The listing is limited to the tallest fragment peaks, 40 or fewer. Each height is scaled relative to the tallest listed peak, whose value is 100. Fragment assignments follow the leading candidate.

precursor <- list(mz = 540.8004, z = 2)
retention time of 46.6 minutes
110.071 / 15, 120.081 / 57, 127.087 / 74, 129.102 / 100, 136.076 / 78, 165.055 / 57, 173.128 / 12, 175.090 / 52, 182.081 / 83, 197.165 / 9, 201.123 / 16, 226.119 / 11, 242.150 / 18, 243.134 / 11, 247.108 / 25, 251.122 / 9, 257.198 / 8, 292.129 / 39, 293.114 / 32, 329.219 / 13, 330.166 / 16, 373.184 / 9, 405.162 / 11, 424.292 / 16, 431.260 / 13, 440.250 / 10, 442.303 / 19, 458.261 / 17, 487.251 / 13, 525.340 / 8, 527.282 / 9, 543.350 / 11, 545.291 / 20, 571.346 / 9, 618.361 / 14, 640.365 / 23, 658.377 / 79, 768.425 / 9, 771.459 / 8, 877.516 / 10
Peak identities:
136.08: Imm-Y
173.13: a2
182.08: y1
201.12: b2
292.13: y2-H2O
293.11: y2-NH3
329.22: b3
330.17: internal LTD
424.29: b4-H2O
442.30: b4
458.26: internal KLTD
525.34: b5-H2O
543.35: b5
640.37: b6-H2O
658.38: b6
771.46: b7
Hits:
  LSKLTDIQY, 0.99
Modifications: none
Theoretical neutral mass: 1079.5863 Da
Precursor mass error: -0.0 ppm
Matched intensity: 45%
Order not shown by the fragments: L1-S2

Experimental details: Taxon: Homo sapiens. Sample details: material: lung tumor tissue; clinical group: non-small cell lung carcinoma; extract: MHC class I immunoprecipitation (W6/32), eluted peptides. A protease was not used on the sample before the peptides were measured. The data come from orbitrap.